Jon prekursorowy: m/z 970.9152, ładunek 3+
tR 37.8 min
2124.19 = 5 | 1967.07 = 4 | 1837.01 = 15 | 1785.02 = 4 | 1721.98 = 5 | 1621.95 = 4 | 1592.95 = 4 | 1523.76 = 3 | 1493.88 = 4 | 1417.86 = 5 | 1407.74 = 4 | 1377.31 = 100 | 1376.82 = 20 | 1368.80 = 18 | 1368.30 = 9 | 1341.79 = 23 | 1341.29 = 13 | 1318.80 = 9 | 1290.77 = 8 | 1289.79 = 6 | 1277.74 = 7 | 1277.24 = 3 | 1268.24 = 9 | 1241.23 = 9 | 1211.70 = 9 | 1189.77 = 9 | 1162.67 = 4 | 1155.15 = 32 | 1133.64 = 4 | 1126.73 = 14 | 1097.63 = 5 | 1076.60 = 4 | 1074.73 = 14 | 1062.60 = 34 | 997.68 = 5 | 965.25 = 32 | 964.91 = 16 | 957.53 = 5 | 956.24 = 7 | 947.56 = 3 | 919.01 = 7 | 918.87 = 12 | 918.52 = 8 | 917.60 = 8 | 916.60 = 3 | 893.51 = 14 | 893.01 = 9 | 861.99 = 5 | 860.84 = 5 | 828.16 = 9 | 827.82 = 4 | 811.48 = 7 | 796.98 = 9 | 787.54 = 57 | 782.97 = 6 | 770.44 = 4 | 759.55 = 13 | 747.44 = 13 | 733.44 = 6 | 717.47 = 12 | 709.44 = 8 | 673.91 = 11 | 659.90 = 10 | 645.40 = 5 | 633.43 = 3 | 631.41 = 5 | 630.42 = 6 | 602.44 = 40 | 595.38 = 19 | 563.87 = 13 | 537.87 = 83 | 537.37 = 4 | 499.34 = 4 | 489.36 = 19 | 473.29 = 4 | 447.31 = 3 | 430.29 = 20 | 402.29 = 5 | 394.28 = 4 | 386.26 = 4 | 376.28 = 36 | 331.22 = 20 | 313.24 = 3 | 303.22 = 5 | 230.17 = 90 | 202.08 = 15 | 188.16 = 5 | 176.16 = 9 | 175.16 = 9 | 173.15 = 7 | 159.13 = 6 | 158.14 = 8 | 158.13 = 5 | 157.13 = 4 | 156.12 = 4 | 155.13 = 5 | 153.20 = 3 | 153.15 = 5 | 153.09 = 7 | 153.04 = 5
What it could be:
1. (tmt)-TVK(tmt)PLEYGFVEDK(tmt)DILK(tmt) 99%
Modifications: a TMT 6/10/11-plex tag on the N-terminus, a TMT 6/10/11-plex tag on K3, a TMT 6/10/11-plex tag on K13 and a TMT 6/10/11-plex tag on K17 | Molecular formula: C125[13C]16H228N24[15N]4O36 | Calculated monoisotopic mass: 2909.7289 Da | Matched intensity: 67% | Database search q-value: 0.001 | Protein match: Gliding motility protein GldN (gldN, A0A5R9PSZ0) | Protein positions: 49-65 | Measured neutral mass: 2909.724 Da | Stretches of unproven order: P4-L5
Interpreted peaks: whole tag = 230.17, y5++ = 537.87, b3 = 787.54, y3 = 602.44, y1 = 376.28, y14++ = 1062.60, precursor-NH3+++ = 965.25, b14++ = 1155.15, b1 = 331.22, b2 = 430.29, y2 = 489.36, y6++ = 595.38, precursor-H2O+++ = 964.91, b12 = 1837.01, y5 = 1074.73, b6 = 1126.73, y11++ 13C = 893.51, b6++ = 563.87, b9++ = 747.44, a3 = 759.55, y4 = 717.47, b8++ = 673.91, y7++ = 659.90, b16++ = 1268.24, y11++ = 893.01, b15++ = 1211.70, y7 = 1318.80, y15+++ 13C = 828.16, y15++ = 1241.23, b10++ = 796.98, y16++ = 1290.77, y8++ = 709.44, b12++ = 919.01, y10++ = 811.48, b7 = 1289.79, y9++ = 782.97, b7++ = 645.40, y16+++ = 860.84, b5 = 997.68, a1 = 303.22, a2 = 402.29, y14 = 2124.19, y8 = 1417.86, b13++ = 1097.63, y12++ = 957.53, b11 = 1721.98, b5++ = 499.34, b9 = 1493.88, int(DK(tmt)) = 473.29, b3++ = 394.28, y11 = 1785.02, y10 = 1621.95, y15+++ = 827.82, b10 = 1592.95

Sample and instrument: Sampled organism(s): Chryseobacterium sp. P567. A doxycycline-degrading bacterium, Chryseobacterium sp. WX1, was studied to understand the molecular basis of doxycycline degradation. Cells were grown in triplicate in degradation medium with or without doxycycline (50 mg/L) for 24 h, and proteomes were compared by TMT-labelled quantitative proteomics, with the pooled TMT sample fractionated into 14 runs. Conditions of this sample: strain: WX1; material: cells; time: 24 h; medium: doxycycline degradation medium. Cleavage enzyme: trypsin. Mass spectrometer Orbitrap Exploris 480, fragmentation HCD.